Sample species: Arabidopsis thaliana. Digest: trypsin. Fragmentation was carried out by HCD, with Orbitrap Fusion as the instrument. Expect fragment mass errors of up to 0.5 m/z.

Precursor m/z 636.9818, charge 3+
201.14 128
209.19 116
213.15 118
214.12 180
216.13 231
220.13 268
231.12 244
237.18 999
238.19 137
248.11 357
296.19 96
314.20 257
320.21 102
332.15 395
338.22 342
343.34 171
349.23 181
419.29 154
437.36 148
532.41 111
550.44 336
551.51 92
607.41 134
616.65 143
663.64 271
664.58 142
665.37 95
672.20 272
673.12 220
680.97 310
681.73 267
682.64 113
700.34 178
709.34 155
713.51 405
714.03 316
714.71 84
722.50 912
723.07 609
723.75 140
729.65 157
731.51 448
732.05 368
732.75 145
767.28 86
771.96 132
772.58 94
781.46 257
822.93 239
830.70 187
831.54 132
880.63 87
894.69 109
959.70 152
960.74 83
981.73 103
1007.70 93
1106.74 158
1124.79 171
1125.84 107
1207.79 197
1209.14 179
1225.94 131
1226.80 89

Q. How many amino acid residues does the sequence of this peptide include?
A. The peptide has 17 residues.

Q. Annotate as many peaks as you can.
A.
y2 +ND	248.11
y3 +T	349.23
b2 +VH	237.18
b3 +T	338.22
b4 +V	437.36
b5 +L	550.44
b11^2	616.65
b12^2 +E	680.97
b13^2 +T	731.51
y2-NH3	231.12
b3-H2O	320.21
b4-H2O	419.29
b5-H2O	532.41
b11-H2O^2	607.41
b14-H2O^2	771.96
a2	209.19
y3-NH3 or b6^2	332.15
b13-H2O^2 or a7	722.50
b5 iso1	551.51

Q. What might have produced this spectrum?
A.
1) VHTVLISTQHDETVTND [0.99]